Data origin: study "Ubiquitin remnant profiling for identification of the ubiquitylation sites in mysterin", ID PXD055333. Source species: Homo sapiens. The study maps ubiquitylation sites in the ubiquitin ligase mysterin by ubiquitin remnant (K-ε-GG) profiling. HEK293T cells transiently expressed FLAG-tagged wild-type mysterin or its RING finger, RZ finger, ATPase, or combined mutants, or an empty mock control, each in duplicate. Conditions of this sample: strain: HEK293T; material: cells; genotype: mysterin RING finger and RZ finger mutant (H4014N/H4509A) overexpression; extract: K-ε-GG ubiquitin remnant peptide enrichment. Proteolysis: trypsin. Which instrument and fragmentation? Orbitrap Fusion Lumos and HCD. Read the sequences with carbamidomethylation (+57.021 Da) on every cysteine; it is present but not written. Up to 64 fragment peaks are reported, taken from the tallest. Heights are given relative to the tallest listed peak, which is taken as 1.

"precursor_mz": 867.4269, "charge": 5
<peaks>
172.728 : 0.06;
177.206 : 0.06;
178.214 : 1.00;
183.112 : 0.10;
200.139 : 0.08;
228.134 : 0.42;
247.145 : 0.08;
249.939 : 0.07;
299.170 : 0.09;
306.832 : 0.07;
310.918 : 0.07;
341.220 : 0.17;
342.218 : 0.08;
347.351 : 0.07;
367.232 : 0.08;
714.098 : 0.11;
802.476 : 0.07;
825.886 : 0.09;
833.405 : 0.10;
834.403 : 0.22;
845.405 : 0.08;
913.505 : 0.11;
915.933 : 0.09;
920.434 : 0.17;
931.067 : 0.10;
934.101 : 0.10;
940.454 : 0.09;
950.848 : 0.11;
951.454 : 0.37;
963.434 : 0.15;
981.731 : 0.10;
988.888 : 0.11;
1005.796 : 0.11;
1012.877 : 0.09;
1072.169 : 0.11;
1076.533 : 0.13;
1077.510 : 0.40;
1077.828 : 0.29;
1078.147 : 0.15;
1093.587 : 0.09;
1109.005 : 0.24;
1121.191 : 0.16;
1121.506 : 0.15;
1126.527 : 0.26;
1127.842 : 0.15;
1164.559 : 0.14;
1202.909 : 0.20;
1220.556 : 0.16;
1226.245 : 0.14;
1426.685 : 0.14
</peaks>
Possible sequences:
- LNLAFVANLFNTYPCLHKPNNNDIDMNLLEGESKEER (strong)
PTMs: only the fixed ones | Formula: C189H294N52O61S2 | Precursor mass error: +0.9 ppm | Share of listed intensity explained: 37% | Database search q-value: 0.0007 | From protein: Plastin-1 (PLS1, Q14651) | Organism: Homo sapiens | Observed mass: 4332.098 Da
Peak annotations: a(2) = 200.14 | b(2) = 228.13 | internal-NLA = 299.17 | b(3) = 341.22 | y(7) = 834.40 | y(24)+++ = 951.45 | y(8) = 963.43 | y(25)+++ = 1005.80 | y(9) = 1076.53 | y(27)+++ = 1077.51 | y(19)++ = 1109.01 | y(28)+++ = 1126.53 | y(20)-NH3++ = 1164.56 | y(24)++ = 1426.69